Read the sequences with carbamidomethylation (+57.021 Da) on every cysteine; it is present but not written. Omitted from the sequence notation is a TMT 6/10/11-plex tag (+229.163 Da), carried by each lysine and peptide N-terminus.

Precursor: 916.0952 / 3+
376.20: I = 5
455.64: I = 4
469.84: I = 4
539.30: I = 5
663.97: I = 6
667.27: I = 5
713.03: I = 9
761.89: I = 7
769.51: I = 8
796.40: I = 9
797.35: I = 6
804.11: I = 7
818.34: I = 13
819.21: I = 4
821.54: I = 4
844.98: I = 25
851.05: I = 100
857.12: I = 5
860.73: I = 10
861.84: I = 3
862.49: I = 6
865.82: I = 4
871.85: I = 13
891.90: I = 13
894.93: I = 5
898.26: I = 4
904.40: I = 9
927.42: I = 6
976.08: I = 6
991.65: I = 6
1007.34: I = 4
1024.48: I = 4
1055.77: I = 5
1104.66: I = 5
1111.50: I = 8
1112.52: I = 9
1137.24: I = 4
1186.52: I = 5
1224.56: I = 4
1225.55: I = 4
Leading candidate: no peptide assigned

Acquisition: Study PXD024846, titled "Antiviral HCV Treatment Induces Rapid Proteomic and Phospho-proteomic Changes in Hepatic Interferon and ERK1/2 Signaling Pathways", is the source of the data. Species: Homo sapiens. Sample details: material: liver biopsy; clinical group: chronic hepatitis C virus infection; treatment: before and after direct-acting antiviral therapy mixed in TMT plex. The spectra were recorded on Orbitrap Fusion. Low-resolution MS/MS; allow 0.5 m/z on fragment masses.